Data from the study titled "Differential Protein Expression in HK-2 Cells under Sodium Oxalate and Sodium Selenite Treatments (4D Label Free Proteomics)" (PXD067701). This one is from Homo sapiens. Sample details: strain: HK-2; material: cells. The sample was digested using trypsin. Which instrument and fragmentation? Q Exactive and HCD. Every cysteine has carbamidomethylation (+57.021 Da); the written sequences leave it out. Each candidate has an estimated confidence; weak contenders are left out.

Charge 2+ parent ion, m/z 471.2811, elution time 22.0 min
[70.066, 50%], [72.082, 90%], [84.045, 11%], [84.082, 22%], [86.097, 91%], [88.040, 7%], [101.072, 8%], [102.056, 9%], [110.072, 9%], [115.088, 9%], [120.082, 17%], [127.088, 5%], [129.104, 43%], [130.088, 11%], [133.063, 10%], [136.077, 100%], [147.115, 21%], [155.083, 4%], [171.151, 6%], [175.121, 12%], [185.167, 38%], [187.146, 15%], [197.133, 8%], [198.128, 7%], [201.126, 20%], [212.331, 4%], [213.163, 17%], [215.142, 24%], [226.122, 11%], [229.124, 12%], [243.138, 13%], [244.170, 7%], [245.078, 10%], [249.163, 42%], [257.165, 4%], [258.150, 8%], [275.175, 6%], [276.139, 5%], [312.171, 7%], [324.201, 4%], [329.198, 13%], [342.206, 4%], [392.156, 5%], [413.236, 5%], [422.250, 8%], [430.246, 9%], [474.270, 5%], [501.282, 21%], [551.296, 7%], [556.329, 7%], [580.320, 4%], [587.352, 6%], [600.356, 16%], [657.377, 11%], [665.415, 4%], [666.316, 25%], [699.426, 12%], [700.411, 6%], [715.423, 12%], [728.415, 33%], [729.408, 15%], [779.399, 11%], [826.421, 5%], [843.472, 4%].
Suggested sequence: EIVVATPGR (90%)
Mods: none; Calculated monoisotopic mass: 940.5342 Da; Matched intensity: 37%; Termini: one end was not made by the enzyme; Order not shown by the fragments: E1-I2, P7-G8
Ions assigned: immonium P (70.066), immonium V (72.082), immonium E-H2O (84.045), immonium L/I (86.097), a1 (102.056), y1 (175.121), a2 (215.142), b2 (243.138), y3-NH3 (312.171), b3-H2O (324.201), y3 (329.198), b3 (342.206), y4 (430.246), y5 (501.282), y6 (600.356), y7 (699.426)